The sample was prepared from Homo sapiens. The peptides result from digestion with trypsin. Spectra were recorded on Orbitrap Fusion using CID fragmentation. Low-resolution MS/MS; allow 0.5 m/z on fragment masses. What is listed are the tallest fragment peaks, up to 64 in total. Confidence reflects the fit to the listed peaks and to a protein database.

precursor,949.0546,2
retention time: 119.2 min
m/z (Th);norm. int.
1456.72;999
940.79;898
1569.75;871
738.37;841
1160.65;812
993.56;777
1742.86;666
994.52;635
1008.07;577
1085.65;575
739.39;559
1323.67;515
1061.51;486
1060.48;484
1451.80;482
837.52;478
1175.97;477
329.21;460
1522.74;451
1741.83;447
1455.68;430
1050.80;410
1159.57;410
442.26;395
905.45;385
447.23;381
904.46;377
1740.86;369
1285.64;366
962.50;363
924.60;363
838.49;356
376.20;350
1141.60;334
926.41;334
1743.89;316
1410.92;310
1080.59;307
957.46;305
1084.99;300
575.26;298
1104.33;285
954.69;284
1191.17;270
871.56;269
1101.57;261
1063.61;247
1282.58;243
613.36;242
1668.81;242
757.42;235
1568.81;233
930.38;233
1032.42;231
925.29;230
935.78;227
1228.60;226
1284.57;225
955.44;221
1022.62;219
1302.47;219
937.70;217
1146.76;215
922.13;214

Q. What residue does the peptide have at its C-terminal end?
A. K, that is, lysine.

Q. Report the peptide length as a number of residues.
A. The peptide has 14 residues.

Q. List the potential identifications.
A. (tmt)-VIGNGSFGVVYQAK(tmt)
ID confidence: 0.99

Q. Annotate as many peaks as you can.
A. 376.20 [y1+] | 447.23 [y2+] | 575.26 [y3+] | 738.37 [y4+] | 837.52 [y5+] | 993.56 [y7+] | 1284.57 [y10+] | 1455.68 [y12+] | 1568.81 [y13+] | 329.21 [b1+] | 442.26 [b2+] | 613.36 [b4+] | 757.42 [b6+] | 904.46 [b7+] | 1060.48 [b9+] | 1159.57 [b10+] | 1141.60 [b10-H2O+]

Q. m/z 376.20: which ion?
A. m/z 376.20: y1+, the last residue (K), charge 1+.